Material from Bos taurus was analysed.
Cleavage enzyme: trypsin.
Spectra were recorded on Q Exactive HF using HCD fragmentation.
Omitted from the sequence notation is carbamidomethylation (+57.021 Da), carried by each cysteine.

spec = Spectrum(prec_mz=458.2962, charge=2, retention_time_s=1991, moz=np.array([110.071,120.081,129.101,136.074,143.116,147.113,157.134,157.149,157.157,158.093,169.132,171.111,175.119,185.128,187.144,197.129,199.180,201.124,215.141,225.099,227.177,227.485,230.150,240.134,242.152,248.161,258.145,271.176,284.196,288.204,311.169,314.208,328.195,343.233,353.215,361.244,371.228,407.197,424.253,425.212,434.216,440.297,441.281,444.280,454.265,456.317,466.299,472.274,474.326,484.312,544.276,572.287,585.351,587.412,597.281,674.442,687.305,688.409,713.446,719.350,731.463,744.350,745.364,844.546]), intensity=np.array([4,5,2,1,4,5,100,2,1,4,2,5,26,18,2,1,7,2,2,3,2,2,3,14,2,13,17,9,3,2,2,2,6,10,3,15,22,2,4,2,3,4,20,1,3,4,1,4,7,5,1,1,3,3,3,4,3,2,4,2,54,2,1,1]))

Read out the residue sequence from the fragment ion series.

The precursor, m/z 458.2962 with charge state 2+, has neutral mass 914.578 Da.

y ladder, read from the C-terminal end, beginning with water plus a proton (19.018):
y1 147.113: +128.095 = K
y2 248.161: +101.048 = T
y3 361.244: +113.083 = L/I
y4 474.326: +113.082 = L/I
y5 587.412: +113.086 = L/I
y6 674.442: +87.030 = S
y7 731.463: +57.021 = G
y8 844.546: +113.083 = L/I
Subtract the last y ion from the whole peptide (MH+): 71.04 = A

b series, read from the N-terminus, starting from a proton (1.007):
b2 185.128: +184.121 = a gap consistent with A + L/I
b3 242.152: +57.024 = G

The spectrum is assigned to AIGSLIITK, calculated mass 914.580 Da. Note that the steps do not separate L from I.

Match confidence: 99%
Assigned peaks:
129.101,y1-H2O
143.116,IG-CO internal
147.113,y1
157.134,a2
171.111,IG internal
185.128,b2
187.144,IT-CO internal
197.129,IT-H2O internal
199.180,LI-CO internal
201.124,SL internal
215.141,IT internal
227.177,LI internal
230.150,y2-H2O
240.134,IGS-H2O internal
242.152,b3
248.161,y2
258.145,IGS internal
311.169,b4-H2O
314.208,SLI internal
343.233,y3-H2O
361.244,y3
371.228,IGSL internal
424.253,b5-H2O
456.317,y4-H2O
474.326,y4
587.412,y5
674.442,y6
713.446,y7-H2O
731.463,y7
844.546,y8